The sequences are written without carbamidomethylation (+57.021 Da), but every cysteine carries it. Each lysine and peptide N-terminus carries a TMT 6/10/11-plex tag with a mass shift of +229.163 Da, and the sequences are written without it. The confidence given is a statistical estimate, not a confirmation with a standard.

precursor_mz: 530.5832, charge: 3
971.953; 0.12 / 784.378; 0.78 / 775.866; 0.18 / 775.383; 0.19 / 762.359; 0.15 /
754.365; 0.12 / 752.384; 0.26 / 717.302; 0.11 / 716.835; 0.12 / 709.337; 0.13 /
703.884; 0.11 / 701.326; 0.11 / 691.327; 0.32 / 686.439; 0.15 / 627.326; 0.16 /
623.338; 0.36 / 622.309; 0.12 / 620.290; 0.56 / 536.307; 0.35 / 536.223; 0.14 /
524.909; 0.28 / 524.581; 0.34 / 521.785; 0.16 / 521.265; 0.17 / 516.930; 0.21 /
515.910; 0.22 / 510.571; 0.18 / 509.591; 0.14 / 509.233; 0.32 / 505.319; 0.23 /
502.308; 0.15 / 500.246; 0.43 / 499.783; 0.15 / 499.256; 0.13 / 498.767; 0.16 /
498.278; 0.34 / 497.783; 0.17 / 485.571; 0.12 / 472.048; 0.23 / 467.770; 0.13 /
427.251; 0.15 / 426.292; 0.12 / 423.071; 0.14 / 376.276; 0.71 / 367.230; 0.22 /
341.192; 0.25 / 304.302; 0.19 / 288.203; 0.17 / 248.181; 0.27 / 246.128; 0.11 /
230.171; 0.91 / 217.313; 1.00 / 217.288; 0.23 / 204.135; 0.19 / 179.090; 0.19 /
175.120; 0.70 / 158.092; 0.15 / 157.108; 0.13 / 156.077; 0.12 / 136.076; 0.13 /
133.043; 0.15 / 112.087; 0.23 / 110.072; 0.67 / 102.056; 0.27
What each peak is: 102.056 imm. E, 133.043 imm. C(cam), 230.171 cleaved tag, 376.276 y1, 427.251 b3-CH4SO, 524.581 parent-H2O+++, 524.909 parent-NH3+++, 536.307 y2, 620.290 b4, 623.338 y3, 627.326 b5-CH4SO, 691.327 b5, 752.384 y4
Top candidate: GGM(+15.99)EAM(+15.99)ESCK
Estimated confidence: very strong
PTMs: oxidation on M3 and oxidation on M6; Molecular formula: C57[13C]8H110N14[15N]2O23S3; Calculated mass: 1588.7301 Da; Bonds covered: 6 of 9; Protein match: U6 small nuclear RNA (adenine-(43)-N(6))-methyltransferase (Mettl16, D3Z9M1); Organism: Rattus norvegicus; Neutral mass: 1588.728 Da

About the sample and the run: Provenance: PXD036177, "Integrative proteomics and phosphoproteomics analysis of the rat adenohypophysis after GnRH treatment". The analysed material came from Rattus norvegicus. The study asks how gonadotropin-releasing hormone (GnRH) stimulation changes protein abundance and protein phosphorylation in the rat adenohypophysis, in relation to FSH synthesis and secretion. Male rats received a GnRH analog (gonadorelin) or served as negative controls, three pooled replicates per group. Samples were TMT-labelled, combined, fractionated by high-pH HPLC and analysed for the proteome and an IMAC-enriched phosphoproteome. The digestion used trypsin. Spectra were recorded on Q Exactive HF using HCD fragmentation.